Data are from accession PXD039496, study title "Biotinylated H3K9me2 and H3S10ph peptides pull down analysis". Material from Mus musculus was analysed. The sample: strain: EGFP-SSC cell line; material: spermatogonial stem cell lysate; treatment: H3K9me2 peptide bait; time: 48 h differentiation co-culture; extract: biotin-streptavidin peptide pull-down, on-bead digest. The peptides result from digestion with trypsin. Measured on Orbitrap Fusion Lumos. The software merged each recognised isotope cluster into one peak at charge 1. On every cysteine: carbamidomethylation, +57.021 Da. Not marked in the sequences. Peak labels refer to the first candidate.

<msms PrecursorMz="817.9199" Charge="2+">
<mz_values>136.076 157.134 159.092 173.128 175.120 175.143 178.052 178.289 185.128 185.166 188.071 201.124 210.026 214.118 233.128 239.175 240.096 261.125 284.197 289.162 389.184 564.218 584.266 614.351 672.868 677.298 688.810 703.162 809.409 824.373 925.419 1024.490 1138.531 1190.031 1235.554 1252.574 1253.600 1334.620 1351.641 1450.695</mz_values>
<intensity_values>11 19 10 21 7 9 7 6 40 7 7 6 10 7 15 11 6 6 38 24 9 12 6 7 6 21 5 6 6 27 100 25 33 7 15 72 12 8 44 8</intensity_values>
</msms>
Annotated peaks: y1 175.120; y2 289.162; y4 564.218; y5 677.298; y6 824.373; y7 925.419; y8 1024.490; y9 1138.531; y10 1252.574; y11 1351.641; b2 185.128; b3 284.197; y10-NH3 1235.554; y11-NH3 1334.620; a2 157.134; prec-NH3²⁺ 809.409; VT-CO internal 173.128; VT internal 201.124; VN internal 214.118
Sequences that fit:
1. ALVVNNVTFLCDNR, probability 99%
Precursor mass error: +0.4 ppm; Share of listed intensity explained: 75%; Backbone bonds with an ion: 11 of 13; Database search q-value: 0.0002; Protein match: NACHT, LRR and PYD domains-containing protein 4C (Nlrp4c, Q3TKR3); Protein's organism: Mus musculus; Order not fixed by the main ion series: A1-L2, C11-D12